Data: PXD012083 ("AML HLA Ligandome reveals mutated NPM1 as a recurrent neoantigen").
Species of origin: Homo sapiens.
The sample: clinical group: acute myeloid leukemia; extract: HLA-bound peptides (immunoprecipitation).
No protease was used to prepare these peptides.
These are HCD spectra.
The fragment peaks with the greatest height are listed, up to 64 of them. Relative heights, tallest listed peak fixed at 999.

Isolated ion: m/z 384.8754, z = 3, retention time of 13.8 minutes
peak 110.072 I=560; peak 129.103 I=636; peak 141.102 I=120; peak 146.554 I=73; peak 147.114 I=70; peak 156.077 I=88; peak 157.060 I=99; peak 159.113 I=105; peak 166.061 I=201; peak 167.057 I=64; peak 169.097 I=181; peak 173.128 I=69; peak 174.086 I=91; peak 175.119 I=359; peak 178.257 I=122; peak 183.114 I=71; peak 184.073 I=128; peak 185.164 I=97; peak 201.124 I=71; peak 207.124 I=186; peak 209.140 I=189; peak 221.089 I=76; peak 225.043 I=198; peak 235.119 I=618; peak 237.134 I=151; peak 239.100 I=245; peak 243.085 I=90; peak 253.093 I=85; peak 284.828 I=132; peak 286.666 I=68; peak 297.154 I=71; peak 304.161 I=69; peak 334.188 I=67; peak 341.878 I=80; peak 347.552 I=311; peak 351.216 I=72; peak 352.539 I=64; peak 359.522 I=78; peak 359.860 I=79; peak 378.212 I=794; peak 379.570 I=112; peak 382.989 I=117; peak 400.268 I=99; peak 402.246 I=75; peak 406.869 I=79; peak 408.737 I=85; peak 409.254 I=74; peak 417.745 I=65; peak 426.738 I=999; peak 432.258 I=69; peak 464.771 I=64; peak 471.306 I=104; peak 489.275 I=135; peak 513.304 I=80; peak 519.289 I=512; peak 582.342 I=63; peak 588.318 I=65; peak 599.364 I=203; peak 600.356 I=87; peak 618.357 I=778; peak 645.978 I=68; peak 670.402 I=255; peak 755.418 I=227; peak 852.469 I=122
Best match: NSVPHVSKER
P(correct): 99%
Modified residues: none
Elemental formula: C48H81N17O16
Calculated mass: 1151.6047 Da
Precursor error: -0.3 ppm
Backbone bonds with an ion: 7 of 9
Residues whose order the peaks leave open: N1-V3
Assignments:
- 110.072: H immonium
- 174.086: a_2
- 175.119: y_1
- 184.073: b_2-H2O
- 207.124: int PH-CO
- 209.140: int HV-CO
- 235.119: int PH
- 237.134: int HV
- 284.828: y_7+++
- 304.161: y_2
- 334.188: int VPH
- 378.212: y_6++
- 426.738: y_7++
- 432.258: y_3
- 519.289: y_4
- 618.357: y_5
- 755.418: y_6
- 852.469: y_7